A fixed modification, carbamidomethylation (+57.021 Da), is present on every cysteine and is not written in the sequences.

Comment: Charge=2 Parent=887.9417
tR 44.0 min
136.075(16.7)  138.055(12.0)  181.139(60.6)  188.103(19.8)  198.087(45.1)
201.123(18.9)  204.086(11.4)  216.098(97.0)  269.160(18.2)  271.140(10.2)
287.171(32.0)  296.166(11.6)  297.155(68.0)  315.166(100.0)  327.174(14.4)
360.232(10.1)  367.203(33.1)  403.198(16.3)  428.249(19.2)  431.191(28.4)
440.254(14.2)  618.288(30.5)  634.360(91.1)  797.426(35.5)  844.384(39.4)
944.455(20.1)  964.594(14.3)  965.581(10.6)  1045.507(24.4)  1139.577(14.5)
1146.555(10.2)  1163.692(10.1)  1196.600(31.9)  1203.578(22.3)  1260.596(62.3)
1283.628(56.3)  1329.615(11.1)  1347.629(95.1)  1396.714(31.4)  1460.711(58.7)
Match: NTVLSGGTTMYPGIAHR
Confidence: high
Chemical formula: C76H123N23O24S; Calculated mass: 1773.8832 Da; Bond coverage: 8 of 16; Protein: Putative beta-actin-like protein 3 (POTEKP, Q9BYX7); Location: 296-312; Taxon: Homo sapiens; Observed mass: 1773.869 Da; Order taken from the database: N1-T2, M10-R17
Annotated peaks:
136.075(16.7)[Y immonium]  138.055(12.0)[none]  181.139(60.6)[none]  188.103(19.8)[a2+]  198.087(45.1)[b2-H2O+]
201.123(18.9)[none]  204.086(11.4)[none]  216.098(97.0)[b2+]  269.160(18.2)[none]  271.140(10.2)[none]
287.171(32.0)[a3+]  296.166(11.6)[none]  297.155(68.0)[b3-H2O+]  315.166(100.0)[b3+]  327.174(14.4)[none]
360.232(10.1)[none]  367.203(33.1)[none]  403.198(16.3)[none]  428.249(19.2)[b4+]  431.191(28.4)[none]
440.254(14.2)[none]  618.288(30.5)[none]  634.360(91.1)[none]  797.426(35.5)[none]  844.384(39.4)[none]
944.455(20.1)[y8+]  964.594(14.3)[none]  965.581(10.6)[none]  1045.507(24.4)[y9+]  1139.577(14.5)[none]
1146.555(10.2)[y10+]  1163.692(10.1)[none]  1196.600(31.9)[none]  1203.578(22.3)[y11+]  1260.596(62.3)[y12+]
1283.628(56.3)[none]  1329.615(11.1)[y13-H2O+]  1347.629(95.1)[y13+]  1396.714(31.4)[none]  1460.711(58.7)[y14+]

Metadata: The sample was prepared from Homo sapiens. Sample details: strain: HCA2-hTert; material: primary fibroblasts; genotype: ATG5 knockout; treatment: heavy SILAC labeling (13C6 Arg, 13C6 Lys); time: 4 days of labeling; medium: SILAC MEM with 15% dialyzed FBS; setting: confluent quiescent culture; fraction: 4. Peptides were fragmented with HCD.